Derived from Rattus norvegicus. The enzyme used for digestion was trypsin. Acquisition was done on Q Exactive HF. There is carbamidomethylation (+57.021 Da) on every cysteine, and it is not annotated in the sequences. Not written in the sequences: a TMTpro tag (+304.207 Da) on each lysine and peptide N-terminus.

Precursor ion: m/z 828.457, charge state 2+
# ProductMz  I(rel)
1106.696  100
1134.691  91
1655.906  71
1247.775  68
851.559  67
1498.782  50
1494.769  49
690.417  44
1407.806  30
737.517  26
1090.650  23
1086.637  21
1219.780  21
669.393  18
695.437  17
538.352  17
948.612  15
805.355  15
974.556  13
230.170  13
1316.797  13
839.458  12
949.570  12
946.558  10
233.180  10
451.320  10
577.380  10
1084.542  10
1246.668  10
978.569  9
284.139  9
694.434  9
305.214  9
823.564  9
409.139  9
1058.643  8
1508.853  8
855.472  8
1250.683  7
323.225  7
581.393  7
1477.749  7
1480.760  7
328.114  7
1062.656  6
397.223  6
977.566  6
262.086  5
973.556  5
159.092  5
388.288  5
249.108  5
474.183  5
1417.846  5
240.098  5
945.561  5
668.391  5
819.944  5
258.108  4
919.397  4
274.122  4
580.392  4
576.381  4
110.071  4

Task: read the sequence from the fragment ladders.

From precursor m/z 828.457 and charge 2+, the neutral mass comes to 1654.899 Da.

y series | from C-terminus | start H2O + H+ (19.018):
y2 249.108: +230.090 = tentatively E + T, or M + V, order unknown
y3 409.139: +160.031 = C(+57.02)
y ion 805.355: +396.216 = an open gap
y ion 919.397: +114.042 = N
Delta mass, final y ion to intact peptide (MH+): 736.51 = K(+304.21) with the terminal +304.21

b ions: N-terminus first, starting mass one proton (1.007):
b1 737.517: +736.510 = K(+304.21) with the terminal +304.21
b2 851.559: +114.042 = N
b3 948.612: +97.053 = P
b4 1134.691: +186.079 = W
b5 1247.775: +113.084 = L/I
b6 1407.806: +160.031 = C(+57.02)
b7 1508.853: +101.047 = T
Between the last b ion and the whole peptide (MH+ - H2O): 129.04 = E

The spectrum matches KNPWLCTE, whose calculated mass is 1654.900 Da. These steps cannot tell L from I.

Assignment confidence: near certain, 99%
Fragment annotation: 249.11 [y2] | 409.14 [y3] | 805.36 [y6] | 919.40 [y7] | 737.52 [b1] | 851.56 [b2] | 948.61 [b3] | 1134.69 [b4] | 1247.78 [b5] | 1407.81 [b6] | 1508.85 [b7] | 823.56 [a2] | 1106.70 [a4] | 1219.78 [a5] | 819.94 [precursor-NH3²⁺] | 1655.91 [precursor] | 397.22 [int(PWL)] | 159.09 [W immonium] | 305.21 [intact tag]